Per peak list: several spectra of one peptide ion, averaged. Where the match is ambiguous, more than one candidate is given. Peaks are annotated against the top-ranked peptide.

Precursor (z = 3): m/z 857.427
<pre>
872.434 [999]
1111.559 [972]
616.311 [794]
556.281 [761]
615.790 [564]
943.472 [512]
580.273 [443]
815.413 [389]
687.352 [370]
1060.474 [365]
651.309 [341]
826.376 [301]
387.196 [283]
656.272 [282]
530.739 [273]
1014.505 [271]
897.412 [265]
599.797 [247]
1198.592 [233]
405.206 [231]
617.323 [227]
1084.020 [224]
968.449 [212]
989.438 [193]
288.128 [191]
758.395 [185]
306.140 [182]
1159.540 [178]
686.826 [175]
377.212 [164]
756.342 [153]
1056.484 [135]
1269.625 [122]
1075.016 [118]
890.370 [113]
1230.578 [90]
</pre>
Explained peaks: 687.35 y7, 758.40 y8, 815.41 y9, 872.43 y10, 943.47 y11, 1014.51 y12, 1111.56 y13, 556.28 y13++, 1198.59 y14, 599.80 y14++, 1269.63 y15, 306.14 b3, 405.21 b4, 890.37 b10, 989.44 b11, 1060.47 b12, 1159.54 b13, 1230.58 b14, 1075.02 y26-NH3++, 288.13 b3-H2O, 387.20 b4-H2O, 377.21 a4
Best hit: FASVPC(cam)GGGGVAVAAASPAAGGAAPTAEAK, probability 99%
PTMs: carbamidomethylation on C6
Calculated monoisotopic mass: 2569.2595 Da
Share of listed intensity explained: 62%
Bonds covered: 16 of 29

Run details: Source organism: Zea mays. The fragments were produced by CID.